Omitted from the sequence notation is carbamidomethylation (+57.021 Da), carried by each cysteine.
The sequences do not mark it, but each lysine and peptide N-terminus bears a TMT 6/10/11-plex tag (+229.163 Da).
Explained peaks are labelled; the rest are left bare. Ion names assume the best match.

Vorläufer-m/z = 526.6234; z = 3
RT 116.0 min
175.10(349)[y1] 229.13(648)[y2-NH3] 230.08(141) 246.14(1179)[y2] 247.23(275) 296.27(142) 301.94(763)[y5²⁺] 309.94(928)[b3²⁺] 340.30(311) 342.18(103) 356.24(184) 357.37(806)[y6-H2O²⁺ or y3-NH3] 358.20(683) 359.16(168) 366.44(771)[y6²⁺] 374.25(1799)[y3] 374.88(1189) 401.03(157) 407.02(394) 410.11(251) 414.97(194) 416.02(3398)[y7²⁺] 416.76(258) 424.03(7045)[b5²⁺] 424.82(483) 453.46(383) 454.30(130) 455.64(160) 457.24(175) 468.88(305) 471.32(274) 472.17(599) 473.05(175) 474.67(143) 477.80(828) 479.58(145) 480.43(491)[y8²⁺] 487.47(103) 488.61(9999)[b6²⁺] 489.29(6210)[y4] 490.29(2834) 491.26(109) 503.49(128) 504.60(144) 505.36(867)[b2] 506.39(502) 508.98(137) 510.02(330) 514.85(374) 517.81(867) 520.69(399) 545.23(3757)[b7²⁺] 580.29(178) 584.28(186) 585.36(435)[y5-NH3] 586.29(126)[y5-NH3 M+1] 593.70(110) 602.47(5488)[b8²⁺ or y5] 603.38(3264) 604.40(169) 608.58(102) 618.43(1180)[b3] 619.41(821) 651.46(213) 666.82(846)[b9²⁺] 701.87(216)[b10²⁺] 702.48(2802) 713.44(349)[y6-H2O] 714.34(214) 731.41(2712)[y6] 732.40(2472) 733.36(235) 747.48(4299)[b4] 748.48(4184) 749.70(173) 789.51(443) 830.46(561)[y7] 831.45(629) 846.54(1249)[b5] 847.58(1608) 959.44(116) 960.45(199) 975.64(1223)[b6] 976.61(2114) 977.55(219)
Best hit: QFLEVELDQAR selected as M+1
Conf.: 0.90
Alternative assignments: MELERSIDISR (0.05)
PTMs: only the fixed ones
Molecular formula: C67[13C]4H114N17[15N]O22
Calculated monoisotopic mass: 1575.8460 Da
Backbone bonds with an ion: 9 of 10
Measured neutral mass: 1576.848 Da (M+1 peak)

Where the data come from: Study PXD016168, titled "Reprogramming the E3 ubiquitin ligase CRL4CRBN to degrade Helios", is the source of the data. Organism(s): Homo sapiens. Conditions of this sample: run type: fraction series; strain: Jurkat; material: cells; health: T-cell acute lymphoblastic leukemia cell line; time: 4 hours; tmt channels: vehicle (DMSO) x3, ALV1 1 µM, ALV2 1 µM; fraction: 11. The proteins were cleaved with trypsin. Instrument: Orbitrap Fusion Lumos; fragmentation: CID. Fragment tolerance: 0.5 m/z.